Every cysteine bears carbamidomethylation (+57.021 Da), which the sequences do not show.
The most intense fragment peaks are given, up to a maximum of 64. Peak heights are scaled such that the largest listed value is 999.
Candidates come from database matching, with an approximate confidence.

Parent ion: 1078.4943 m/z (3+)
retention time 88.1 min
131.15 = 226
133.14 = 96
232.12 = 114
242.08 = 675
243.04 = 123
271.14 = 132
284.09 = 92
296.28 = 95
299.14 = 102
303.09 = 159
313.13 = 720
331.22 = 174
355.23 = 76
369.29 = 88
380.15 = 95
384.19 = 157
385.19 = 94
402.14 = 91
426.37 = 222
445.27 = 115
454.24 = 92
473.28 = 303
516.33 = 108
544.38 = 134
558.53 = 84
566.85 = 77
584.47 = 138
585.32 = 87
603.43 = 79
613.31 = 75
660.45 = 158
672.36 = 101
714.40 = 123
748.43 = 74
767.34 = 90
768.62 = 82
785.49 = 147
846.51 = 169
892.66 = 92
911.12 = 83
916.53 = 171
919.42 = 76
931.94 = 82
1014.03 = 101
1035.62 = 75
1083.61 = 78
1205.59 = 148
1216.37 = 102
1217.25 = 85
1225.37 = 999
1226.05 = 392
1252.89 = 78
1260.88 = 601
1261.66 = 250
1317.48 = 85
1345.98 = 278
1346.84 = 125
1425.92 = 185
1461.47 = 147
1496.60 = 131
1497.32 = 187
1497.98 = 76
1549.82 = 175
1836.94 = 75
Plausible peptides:
1. LQAACGIAPADVMVSTVENTDEDWSFGHGR: almost certain
Elemental formula: C137H209N39O48S2 | Monoisotopic mass: 3232.4554 Da | Precursor mass error: +1.8 ppm | Matched intensity: 58% | Bonds covered: 16 of 29 | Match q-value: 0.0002 | Neutral mass: 3232.461 Da | Order not shown by the fragments: L1-Q2, P9-D11, V12-V14, S15-V17, E18-T20, D21-D23, S25-F26, G29-R30
Peak annotations:
131.15 = 226 "unassigned"
133.14 = 96 "unassigned"
232.12 = 114 "y2"
242.08 = 675 "b2"
243.04 = 123 "unassigned"
271.14 = 132 "unassigned"
284.09 = 92 "unassigned"
296.28 = 95 "b3-NH3"
299.14 = 102 "unassigned"
303.09 = 159 "unassigned"
313.13 = 720 "b3"
331.22 = 174 "unassigned"
355.23 = 76 "unassigned"
369.29 = 88 "y3"
380.15 = 95 "unassigned"
384.19 = 157 "b4"
385.19 = 94 "unassigned"
402.14 = 91 "unassigned"
426.37 = 222 "y4"
445.27 = 115 "unassigned"
454.24 = 92 "unassigned"
473.28 = 303 "unassigned"
516.33 = 108 "a5"
544.38 = 134 "b5"
558.53 = 84 "unassigned"
566.85 = 77 "unassigned"
584.47 = 138 "unassigned"
585.32 = 87 "unassigned"
603.43 = 79 "y10(2+)"
613.31 = 75 "y16(3+)"
660.45 = 158 "y6"
672.36 = 101 "unassigned"
714.40 = 123 "b7"
748.43 = 74 "unassigned"
767.34 = 90 "b8-H2O"
768.62 = 82 "unassigned"
785.49 = 147 "b8"
846.51 = 169 "y7"
892.66 = 92 "unassigned"
911.12 = 83 "unassigned"
916.53 = 171 "unassigned"
919.42 = 76 "unassigned"
931.94 = 82 "unassigned"
1014.03 = 101 "unassigned"
1035.62 = 75 "unassigned"
1083.61 = 78 "y19(2+)"
1205.59 = 148 "y10"
1216.37 = 102 "y22-H2O(2+)"
1217.25 = 85 "unassigned"
1225.37 = 999 "y22(2+)"
1226.05 = 392 "unassigned"
1252.89 = 78 "unassigned"
1260.88 = 601 "y23(2+)"
1261.66 = 250 "unassigned"
1317.48 = 85 "y24(2+)"
1345.98 = 278 "y25(2+)"
1346.84 = 125 "unassigned"
1425.92 = 185 "y26(2+)"
1461.47 = 147 "y27(2+)"
1496.60 = 131 "y28(2+)"
1497.32 = 187 "unassigned"
1497.98 = 76 "unassigned"
1549.82 = 175 "y13"
1836.94 = 75 "y16"

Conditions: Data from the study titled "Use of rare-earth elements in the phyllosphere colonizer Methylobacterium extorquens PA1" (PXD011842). Species: Methylorubrum extorquens PA1. Sample conditions: strain: PA1; material: bacterial cells. Cleavage enzyme: trypsin. Precursors were fragmented using HCD; instrument: Orbitrap Fusion. Fragment tolerance: 0.5 m/z.